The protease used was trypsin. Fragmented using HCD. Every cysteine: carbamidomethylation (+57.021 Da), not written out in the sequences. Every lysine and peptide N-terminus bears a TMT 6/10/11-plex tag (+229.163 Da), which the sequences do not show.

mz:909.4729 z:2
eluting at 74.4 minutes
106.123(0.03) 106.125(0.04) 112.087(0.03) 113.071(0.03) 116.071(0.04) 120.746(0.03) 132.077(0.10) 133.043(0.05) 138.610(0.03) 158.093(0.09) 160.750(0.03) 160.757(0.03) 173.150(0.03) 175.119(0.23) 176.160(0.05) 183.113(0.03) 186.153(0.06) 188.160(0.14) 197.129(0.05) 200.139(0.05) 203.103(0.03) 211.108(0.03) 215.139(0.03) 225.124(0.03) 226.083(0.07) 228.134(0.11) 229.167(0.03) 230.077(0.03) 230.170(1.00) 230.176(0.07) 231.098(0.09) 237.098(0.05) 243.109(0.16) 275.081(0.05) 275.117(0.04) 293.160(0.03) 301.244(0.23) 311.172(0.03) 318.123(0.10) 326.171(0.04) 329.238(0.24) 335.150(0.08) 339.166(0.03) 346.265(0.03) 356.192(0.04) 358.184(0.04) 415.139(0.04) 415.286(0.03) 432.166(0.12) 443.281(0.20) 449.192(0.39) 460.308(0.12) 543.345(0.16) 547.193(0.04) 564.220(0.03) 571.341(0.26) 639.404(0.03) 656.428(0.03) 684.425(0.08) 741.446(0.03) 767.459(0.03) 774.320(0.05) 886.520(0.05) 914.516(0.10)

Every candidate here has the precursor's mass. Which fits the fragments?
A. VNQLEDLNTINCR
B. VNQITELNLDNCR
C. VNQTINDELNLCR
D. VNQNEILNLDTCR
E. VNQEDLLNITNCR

Best fit: B
Matched ions (b and y): 7 for A, 9 for B, 5 for C, 5 for D and 6 for E.

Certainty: almost certain
Ions assigned:
ion	m/z
immonium R-NH3	112.087
immonium C(cam)	133.043
y1-NH3	158.093
y1	175.119
int(IT-H2O)	197.129
int(LN-CO)	200.139
int(TE-CO)	203.103
int(IT)	215.139
int(LN)	228.134
int(DN)	230.077
whole tag	230.170
int(TE)	231.098
int(NQ)	243.109
int(NC)	275.081
a1	301.244
y2-NH3	318.123
b1	329.238
y2	335.150
int(NQI)	356.192
a2	415.286
y3-NH3	432.166
b2	443.281
y3	449.192
a3	543.345
y4-NH3	547.193
y4	564.220
b3	571.341
a4	656.428
b4	684.425
b5-H2O	767.459
y6-NH3	774.320
a6	886.520
b6	914.516